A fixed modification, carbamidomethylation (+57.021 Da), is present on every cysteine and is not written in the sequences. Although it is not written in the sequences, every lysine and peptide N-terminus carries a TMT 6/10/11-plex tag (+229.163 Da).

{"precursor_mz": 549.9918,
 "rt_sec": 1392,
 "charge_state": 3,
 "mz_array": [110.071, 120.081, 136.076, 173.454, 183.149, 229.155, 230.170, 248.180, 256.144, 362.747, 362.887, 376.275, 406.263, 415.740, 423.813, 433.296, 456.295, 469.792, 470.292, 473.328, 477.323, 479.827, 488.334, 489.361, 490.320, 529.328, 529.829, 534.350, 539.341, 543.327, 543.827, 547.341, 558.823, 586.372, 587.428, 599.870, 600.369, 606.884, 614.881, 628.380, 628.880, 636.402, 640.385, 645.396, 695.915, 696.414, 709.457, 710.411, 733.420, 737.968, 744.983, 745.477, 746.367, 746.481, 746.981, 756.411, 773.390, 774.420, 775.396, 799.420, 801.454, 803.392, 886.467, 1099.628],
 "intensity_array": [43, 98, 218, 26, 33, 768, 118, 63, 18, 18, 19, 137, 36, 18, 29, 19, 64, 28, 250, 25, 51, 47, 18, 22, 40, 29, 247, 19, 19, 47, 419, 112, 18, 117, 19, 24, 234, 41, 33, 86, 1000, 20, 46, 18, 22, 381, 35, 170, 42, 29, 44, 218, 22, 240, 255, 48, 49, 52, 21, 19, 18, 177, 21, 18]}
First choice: KHSQFIGYPI 70%; or KHSQFLGYPI 25%
Measured neutral mass: 1646.954 Da
Peak annotations, assuming the first:
110.071  Imm-H
120.081  Imm-F
136.076  Imm-Y
229.155  y2
230.170  tag ion
362.747  b2^2+
406.263  b3^2+
470.292  b4^2+
543.827  b5^2+
587.428  b1
600.369  b6^2+
628.880  b7^2+
710.411  b8^2+

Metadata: Species of origin: Homo sapiens. Experimental condition: material: sperm from semen; clinical group: normal. The digest was prepared with trypsin. Instrument = Orbitrap Fusion; fragmentation = HCD.